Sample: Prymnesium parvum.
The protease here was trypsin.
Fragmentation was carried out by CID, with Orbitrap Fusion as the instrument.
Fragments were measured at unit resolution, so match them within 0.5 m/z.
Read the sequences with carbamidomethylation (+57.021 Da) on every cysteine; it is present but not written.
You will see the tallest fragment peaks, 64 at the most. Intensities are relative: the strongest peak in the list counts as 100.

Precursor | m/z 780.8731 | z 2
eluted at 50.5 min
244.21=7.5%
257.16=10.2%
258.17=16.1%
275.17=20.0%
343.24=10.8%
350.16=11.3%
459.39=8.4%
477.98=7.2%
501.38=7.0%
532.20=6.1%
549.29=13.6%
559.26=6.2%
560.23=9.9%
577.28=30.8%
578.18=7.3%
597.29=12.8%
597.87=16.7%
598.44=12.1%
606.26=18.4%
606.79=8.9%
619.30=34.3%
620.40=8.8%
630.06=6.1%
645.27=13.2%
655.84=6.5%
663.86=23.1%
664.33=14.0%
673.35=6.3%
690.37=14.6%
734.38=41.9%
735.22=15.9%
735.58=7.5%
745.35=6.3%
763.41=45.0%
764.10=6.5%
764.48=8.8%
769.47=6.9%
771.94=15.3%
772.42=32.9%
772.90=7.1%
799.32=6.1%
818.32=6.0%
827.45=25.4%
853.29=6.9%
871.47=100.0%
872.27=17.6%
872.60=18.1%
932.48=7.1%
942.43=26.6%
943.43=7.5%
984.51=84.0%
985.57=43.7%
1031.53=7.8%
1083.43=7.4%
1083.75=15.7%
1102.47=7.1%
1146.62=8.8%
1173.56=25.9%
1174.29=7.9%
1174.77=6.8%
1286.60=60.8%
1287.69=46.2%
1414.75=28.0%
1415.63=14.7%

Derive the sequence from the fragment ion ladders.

The precursor at m/z 780.8731 with charge 2+ has a neutral mass of 1559.732 Da.

Stepping through the y ions from the C-terminus, beginning from water plus a proton (19.018):
y2 275.17: +256.15 = maybe K/Q + K/Q
y4 459.39: +184.22 = a gap that may be A + L/I, or P + S (this step gives no order)
y5 619.30: +159.91 = C(+57.02)
y6 734.38: +115.08 = D
y7 871.47: +137.09 = H
y8 984.51: +113.04 = L/I
y9 1083.75: +99.24 = V
From the last y ion to the intact peptide (MH+): 476.99 = a stretch of undetermined residues

b series, read from the N-terminus, starting from a proton (1.007):
b ion 350.16: +349.15 = a gap that may be W + Y (this step gives no order)
b ion 577.28: +227.12 = a gap that may be A + R, or K/Q + V, or L/I + N (this step gives no order)
b ion 690.37: +113.09 = L/I
b ion 827.45: +137.08 = H
b ion 942.43: +114.98 = D
b ion 1102.47: +160.04 = C(+57.02)
b ion 1173.56: +71.09 = A
b ion 1286.60: +113.04 = L/I
b ion 1414.75: +128.15 = K/Q
Last b ion to MH+ minus water: 127.98 = K/Q

Joining the ladders at b 350.16 and y 1083.75: 127.84 = K/Q

Together the steps give [349.15](K/Q)VLHDCAL(K/Q)(K/Q), with each open stretch written as its mass. Each L may be isoleucine.

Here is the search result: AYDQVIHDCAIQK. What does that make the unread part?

- AYD: calculated 349.127, observed 349.15
Total: 1559.740 Da calculated, 1559.732 Da from the precursor.

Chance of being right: 0.99
Ions assigned: 871.47 y7; 984.51 y8; 1286.60 b11; 1287.69 b11+i; 985.57 y8+i; 734.38 y6; 619.30 y5; 577.28 b5; 1414.75 b12; 942.43 b8; 1173.56 b10; 827.45 b7; 663.86 y11²⁺; 275.17 y2; 606.26 y10²⁺; 258.17 y2-NH3; 735.22 y6+i; 1083.75 y9; 771.94 precursor-H2O²⁺; 1415.63 b12+i; 690.37 b6; 549.29 a5; 597.29 y10-H2O²⁺; 350.16 b3; 257.16 y2-H2O; 560.23 b5-NH3; 620.40 y5+i; 459.39 y4; 943.43 b8+i; 578.18 b5+i; 1102.47 b9; 853.29 y7-H2O; 745.35 y12²⁺; 673.35 b6-NH3; 559.26 b5-H2O